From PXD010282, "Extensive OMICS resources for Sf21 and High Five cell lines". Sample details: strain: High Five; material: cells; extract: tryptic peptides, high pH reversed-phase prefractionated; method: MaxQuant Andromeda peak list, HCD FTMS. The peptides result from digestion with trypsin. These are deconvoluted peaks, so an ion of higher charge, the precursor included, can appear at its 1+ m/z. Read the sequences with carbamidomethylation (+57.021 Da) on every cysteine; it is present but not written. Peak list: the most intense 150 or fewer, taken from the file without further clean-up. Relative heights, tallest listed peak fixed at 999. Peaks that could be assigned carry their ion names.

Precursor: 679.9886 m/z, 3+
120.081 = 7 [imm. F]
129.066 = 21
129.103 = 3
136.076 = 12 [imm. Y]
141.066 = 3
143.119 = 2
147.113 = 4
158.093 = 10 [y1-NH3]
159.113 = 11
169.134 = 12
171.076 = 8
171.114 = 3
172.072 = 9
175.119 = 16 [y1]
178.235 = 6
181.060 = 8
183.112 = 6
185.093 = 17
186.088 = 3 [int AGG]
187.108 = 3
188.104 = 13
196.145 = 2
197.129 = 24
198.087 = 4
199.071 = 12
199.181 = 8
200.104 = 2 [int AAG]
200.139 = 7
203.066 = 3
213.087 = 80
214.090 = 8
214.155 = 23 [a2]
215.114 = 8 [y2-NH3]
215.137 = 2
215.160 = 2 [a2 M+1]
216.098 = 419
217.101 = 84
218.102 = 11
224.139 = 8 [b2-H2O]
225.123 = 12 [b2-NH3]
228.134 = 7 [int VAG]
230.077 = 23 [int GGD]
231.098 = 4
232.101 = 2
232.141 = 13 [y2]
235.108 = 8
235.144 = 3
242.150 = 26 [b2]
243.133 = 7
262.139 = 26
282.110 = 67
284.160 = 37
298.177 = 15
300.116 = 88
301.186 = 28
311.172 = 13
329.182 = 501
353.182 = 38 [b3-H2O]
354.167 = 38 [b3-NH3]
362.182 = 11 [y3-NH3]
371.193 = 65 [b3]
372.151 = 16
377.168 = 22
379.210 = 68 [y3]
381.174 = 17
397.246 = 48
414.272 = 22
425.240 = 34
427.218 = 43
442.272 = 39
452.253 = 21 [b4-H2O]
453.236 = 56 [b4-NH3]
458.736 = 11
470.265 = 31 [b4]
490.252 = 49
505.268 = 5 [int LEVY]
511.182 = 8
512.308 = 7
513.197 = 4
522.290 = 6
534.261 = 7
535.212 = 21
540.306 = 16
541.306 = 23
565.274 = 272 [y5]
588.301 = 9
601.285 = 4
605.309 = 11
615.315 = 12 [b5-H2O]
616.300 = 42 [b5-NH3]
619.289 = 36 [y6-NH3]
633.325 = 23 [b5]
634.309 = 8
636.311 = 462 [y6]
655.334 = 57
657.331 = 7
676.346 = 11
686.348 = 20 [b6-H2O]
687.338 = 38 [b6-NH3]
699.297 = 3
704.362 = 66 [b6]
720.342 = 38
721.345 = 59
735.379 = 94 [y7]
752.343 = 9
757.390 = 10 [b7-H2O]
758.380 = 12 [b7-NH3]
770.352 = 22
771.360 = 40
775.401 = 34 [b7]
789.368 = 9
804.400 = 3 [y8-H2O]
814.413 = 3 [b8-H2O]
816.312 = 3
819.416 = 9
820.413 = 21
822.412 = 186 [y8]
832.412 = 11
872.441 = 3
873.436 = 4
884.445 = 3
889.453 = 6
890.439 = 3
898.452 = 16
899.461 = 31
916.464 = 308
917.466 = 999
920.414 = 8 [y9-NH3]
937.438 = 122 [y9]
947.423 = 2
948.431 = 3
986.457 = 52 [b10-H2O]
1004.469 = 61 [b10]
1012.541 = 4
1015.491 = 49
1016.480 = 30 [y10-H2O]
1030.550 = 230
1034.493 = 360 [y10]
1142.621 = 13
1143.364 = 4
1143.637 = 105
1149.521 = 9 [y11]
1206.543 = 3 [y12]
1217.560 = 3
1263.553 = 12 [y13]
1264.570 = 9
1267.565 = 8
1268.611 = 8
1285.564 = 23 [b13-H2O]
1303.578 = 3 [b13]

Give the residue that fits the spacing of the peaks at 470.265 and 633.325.
The spacing of 163.060 matches tyrosine (Y), whose residue mass is 163.063.

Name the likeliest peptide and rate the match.
QLEVYAAGGDPDSVAGEFGR (0.99)

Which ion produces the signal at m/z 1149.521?
The annotation at m/z 1149.521 is y11, which stands for the last 11 residues (DPDSVAGEFGR), charge 1+.